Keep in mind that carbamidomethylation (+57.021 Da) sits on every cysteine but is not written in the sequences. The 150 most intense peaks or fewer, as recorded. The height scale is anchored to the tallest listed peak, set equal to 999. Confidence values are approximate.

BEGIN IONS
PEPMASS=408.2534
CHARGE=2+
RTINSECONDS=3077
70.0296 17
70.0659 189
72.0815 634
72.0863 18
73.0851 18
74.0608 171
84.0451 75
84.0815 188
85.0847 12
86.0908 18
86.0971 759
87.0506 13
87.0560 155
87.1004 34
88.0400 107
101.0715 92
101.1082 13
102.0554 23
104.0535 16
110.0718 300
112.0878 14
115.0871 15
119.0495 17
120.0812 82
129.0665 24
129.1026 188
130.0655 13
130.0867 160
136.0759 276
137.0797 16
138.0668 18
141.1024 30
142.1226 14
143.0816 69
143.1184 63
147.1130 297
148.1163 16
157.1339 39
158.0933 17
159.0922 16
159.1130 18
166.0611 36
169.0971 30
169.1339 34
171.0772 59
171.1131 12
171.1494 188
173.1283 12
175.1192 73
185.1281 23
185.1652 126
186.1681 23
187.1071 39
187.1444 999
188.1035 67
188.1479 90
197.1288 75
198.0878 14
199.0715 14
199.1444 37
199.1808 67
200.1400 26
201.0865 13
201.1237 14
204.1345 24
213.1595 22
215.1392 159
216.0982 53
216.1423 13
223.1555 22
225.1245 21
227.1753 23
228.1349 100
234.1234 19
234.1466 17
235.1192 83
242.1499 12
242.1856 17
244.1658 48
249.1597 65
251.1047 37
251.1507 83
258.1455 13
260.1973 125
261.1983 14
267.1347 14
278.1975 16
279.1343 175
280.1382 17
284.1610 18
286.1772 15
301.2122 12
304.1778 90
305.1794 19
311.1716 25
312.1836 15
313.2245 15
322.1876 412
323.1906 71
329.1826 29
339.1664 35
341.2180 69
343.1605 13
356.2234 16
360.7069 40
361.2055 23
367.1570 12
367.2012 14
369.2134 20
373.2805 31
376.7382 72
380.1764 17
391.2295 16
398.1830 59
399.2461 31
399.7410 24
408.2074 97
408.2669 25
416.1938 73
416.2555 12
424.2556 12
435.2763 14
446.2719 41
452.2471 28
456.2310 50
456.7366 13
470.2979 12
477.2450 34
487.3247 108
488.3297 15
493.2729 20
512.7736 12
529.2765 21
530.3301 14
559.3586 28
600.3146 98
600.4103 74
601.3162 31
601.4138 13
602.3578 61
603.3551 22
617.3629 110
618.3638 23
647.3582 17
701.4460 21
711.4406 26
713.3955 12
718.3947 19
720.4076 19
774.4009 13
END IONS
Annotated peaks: imm T at 74.06 | imm K-NH3 at 84.08 | imm K-NH3 isotope at 85.08 | imm L/I at 86.10 | a1 at 87.06 | imm L/I isotope at 87.10 | imm K at 101.11 | y1-H2O at 129.10 | y1-NH3 at 130.09 | y1 at 147.11 | y1 isotope at 148.12 | a2 at 188.10 | b2-H2O at 198.09 | b2-NH3 at 199.07 | b2 at 216.10 | y2-H2O at 242.19 | y4 2+ at 244.17 | y2 at 260.20 | y2 isotope at 261.20 | b3-H2O at 311.17 | b3 at 329.18 | LNI internal at 341.22 | y3 at 373.28 | prec-H2O 2+ at 399.25 | prec-NH3 2+ at 399.74 | y4-NH3 at 470.30 | y4 at 487.32 | y4 isotope at 488.33 | y5 at 600.41 | y5 isotope at 601.41
Likeliest peptide: NTLNIIK [likely] or NTLNILK [long shot]
These differ only by I and L, which have the same mass.

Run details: This one is from Segatella baroniae B14. Sample conditions: strain: B14; material: cells; medium: M2-B. enzyme=trypsin. Setup: Q Exactive HF, HCD.